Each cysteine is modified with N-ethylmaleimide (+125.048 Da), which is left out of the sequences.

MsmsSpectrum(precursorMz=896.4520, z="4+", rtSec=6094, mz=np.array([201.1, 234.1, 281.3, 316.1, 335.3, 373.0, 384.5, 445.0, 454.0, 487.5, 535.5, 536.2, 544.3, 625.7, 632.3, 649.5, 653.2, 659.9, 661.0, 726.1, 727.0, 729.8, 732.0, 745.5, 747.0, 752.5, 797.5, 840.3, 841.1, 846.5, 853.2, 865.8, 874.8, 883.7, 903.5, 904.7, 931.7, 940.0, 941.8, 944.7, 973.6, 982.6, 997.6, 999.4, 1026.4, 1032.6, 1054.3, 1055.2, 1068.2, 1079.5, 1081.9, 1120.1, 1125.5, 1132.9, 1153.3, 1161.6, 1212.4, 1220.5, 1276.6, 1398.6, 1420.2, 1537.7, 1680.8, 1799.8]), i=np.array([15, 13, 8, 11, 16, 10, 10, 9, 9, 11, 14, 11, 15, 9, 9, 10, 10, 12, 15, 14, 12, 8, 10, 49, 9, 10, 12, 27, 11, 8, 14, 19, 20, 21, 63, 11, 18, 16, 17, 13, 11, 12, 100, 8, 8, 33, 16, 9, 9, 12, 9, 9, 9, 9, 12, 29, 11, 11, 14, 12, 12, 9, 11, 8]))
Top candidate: SREPQAKPQLDLSIDSLDLSCEEGTPLSITSK (99%)
Modified residues: only the fixed ones | Chemical formula: C152H252N40O57S | Theoretical neutral mass: 3581.7771 Da | Precursor mass error: +0.5 ppm | Matched intensity: 45% | Bonds covered: 13 of 31 | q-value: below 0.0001 | From protein: Nuclear mitotic apparatus protein 1 (NUMA1, Q14980) | Position in protein: 1709-1740 | Order taken from the database: S1-K7, P8-S13, I14-S16, S20-C21, P26-L27, S28-T30, S31-K32
Assignments: 234.1 is y2 | 335.3 is b6^2+ or y3 | 535.5 is y5 | 726.1 is b13^2+ | 745.5 is y7 | 797.5 is b7 | 846.5 is y8 | 853.2 is y15^2+ | 883.7 is b16^2+ | 903.5 is y9 | 904.7 is y9 isotope | 940.0 is b17^2+ | 997.6 is b18^2+ | 1032.6 is y10 | 1054.3 is b19^2+ | 1161.6 is y11 | 1276.6 is b22^2+

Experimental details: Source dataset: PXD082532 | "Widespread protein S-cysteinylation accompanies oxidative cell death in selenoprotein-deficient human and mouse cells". The study covers Homo sapiens and Mus musculus. Sample conditions: extract: in-gel tryptic digest. Digestion of the proteins employed trypsin. Instrument = Orbitrap Fusion Lumos; fragmentation = HCD. Expect fragment mass errors of up to 0.5 m/z.